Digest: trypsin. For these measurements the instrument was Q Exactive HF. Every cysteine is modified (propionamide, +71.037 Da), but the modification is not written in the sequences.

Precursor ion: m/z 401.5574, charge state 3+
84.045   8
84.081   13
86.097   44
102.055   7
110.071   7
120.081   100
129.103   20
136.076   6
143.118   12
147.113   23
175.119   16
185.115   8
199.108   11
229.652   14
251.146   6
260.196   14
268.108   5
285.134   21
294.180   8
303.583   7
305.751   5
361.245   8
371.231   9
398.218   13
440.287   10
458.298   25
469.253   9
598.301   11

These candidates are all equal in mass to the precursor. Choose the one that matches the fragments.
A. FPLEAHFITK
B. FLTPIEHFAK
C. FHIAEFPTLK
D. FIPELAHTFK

Choice C, FHIAEFPTLK. Matches (b and y ions) = 2 for A, 1 for B, 9 for C and 2 for D.

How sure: 0.99
What each peak is: immonium F 120.081, immonium L/I 86.097, y4 458.298, y1 147.113, b2 285.134, y1-H2O 129.103, y2 260.196, y4++ 229.652, b3 398.218, immonium K-NH3 84.081, b5 598.301, int(PT) 199.108, y4-H2O 440.287, b4 469.253, y5-H2O++ 294.180, immonium E-H2O 84.045, y3 361.245, immonium H 110.071, immonium E 102.055